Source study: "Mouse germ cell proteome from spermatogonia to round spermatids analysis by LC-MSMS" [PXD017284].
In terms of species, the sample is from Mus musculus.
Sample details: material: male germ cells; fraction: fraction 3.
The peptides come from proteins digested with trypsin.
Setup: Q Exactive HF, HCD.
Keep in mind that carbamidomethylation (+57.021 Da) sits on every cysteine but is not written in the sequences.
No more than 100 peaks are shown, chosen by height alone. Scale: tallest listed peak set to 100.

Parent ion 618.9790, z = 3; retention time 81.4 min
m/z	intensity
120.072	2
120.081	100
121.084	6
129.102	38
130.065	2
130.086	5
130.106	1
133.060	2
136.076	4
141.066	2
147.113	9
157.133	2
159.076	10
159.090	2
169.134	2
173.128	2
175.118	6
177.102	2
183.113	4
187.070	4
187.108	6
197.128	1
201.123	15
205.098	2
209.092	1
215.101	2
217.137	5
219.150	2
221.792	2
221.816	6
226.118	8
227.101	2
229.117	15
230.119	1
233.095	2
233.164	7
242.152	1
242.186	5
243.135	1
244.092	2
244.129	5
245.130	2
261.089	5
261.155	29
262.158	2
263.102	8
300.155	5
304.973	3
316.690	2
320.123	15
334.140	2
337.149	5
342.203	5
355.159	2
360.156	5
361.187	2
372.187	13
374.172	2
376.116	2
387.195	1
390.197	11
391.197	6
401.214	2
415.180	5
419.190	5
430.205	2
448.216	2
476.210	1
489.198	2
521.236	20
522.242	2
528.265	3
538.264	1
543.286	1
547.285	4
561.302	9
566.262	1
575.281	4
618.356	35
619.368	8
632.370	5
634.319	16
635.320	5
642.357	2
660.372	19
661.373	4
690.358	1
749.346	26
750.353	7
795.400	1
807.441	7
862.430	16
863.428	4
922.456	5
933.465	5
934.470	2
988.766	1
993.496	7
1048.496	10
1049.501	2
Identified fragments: imm. F at 120.081, y1-H2O+ at 129.102, y2+ at 261.155, y6+ at 749.346, y4+ at 521.236, b6+ at 660.372, y5+ at 634.319, y7+ at 862.430, int GFD at 320.123, int LD-CO at 201.123, int LD at 229.117, y3-H2O+ at 372.187, y3+ at 390.197, int N[+0.9840]A-CO at 159.076, y9+ at 1048.496, y1+ at 147.113, b5+ at 561.302, int FD at 263.102, b7+ at 807.441, y6+ isotope at 750.353, b9+ at 993.496, y3+ isotope at 391.197, int DV-CO at 187.108, imm. F isotope at 121.084, int LM-CO at 217.137, int N[+0.9840]AL at 300.155, y5+ isotope at 635.320, y2-NH3+ at 244.129, y8+ at 933.465, y1-NH3+ at 130.086, int N[+0.9840]ALD at 415.180, b2+ at 242.186, int GFDV at 419.190, int ME at 261.089, a6+ at 632.370, int DLM at 360.156, int LDL at 342.203, b8+ at 922.456, int N[+0.9840]A at 187.070, b6+ isotope at 661.373, y7+ isotope at 863.428, int DLME at 489.198, y4+ isotope at 522.242, int GF-CO at 177.102, int ME-CO at 233.095, y9+ isotope at 1049.501, int EN at 244.092, int LM at 245.130, y2+ isotope at 262.158, int FN[+0.9840]A at 334.140, int GF at 205.098, y8+ isotope at 934.470, int DV at 215.101, b6-H2O+ at 642.357, int LME at 374.172, int KGFD at 448.216, b5-H2O+ at 543.286, y1-H2O+ isotope at 130.106, int LD isotope at 230.119
Plausible peptides:
1. LKGFDVFN[+0.9840]ALDLMENK | firm
Elemental formula: C84H131N19O26S; Calculated mass: 1853.9233 Da; Error: -4.4 ppm; Bond coverage: 12 of 15; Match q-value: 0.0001; Source protein: Glycylpeptide N-tetradecanoyltransferase 2 (Nmt2, O70311); Position in protein: 477-492; Protein's organism: Mus musculus; Residues the ladder does not order: L1-K2, G3-D5